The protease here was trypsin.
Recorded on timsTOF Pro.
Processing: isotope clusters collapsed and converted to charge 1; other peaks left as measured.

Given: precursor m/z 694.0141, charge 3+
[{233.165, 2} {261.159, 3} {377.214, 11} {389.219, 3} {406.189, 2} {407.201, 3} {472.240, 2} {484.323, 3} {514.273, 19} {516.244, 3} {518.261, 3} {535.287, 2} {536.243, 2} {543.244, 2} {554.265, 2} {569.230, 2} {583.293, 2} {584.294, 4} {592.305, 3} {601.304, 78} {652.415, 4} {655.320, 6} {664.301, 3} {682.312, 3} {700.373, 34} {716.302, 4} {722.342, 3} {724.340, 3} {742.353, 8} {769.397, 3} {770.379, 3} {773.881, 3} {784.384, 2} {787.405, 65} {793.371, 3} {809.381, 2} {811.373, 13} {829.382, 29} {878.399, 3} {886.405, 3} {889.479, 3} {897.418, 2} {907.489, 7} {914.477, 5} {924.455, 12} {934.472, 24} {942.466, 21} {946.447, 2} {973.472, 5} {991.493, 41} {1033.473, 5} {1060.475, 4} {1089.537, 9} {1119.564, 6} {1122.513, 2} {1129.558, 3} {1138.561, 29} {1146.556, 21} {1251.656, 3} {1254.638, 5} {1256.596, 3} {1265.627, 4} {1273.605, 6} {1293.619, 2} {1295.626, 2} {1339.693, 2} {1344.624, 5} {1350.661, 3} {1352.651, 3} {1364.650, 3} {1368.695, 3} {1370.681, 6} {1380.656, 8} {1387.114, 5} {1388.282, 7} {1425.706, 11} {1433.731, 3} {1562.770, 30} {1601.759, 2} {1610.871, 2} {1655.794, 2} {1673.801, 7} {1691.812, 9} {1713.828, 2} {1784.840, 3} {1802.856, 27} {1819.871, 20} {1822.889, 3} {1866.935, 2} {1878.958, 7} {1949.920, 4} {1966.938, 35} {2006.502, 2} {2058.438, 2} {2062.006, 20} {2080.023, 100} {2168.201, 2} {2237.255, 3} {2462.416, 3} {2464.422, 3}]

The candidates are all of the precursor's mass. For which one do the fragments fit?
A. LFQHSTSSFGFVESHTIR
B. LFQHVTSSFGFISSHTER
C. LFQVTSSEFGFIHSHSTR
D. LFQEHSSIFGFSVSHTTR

Option D.

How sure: 99%
Fragment annotation: 233.165 (a2), 261.159 (b2), 377.214 (y3), 389.219 (b3), 406.189 (b7-H2O 2+), 514.273 (y4), 518.261 (b4), 583.293 (y5-H2O), 601.304 (y5), 655.320 (b5), 700.373 (y6), 724.340 (b6-H2O), 742.353 (b6), 769.397 (y7-H2O), 770.379 (y7-NH3), 787.405 (y7), 811.373 (b7-H2O), 829.382 (b7), 914.477 (a8), 924.455 (b8-H2O), 934.472 (y8), 942.466 (b8), 991.493 (y9), 1089.537 (b9), 1138.561 (y10), 1146.556 (b10), 1251.656 (y11), 1265.627 (a11), 1293.619 (b11), 1380.656 (b12), 1425.706 (y13), 1562.770 (y14), 1673.801 (y15-H2O), 1691.812 (y15), 1802.856 (y16-NH3), 1819.871 (y16), 1949.920 (y17-NH3), 1966.938 (y17), 2080.023 (p)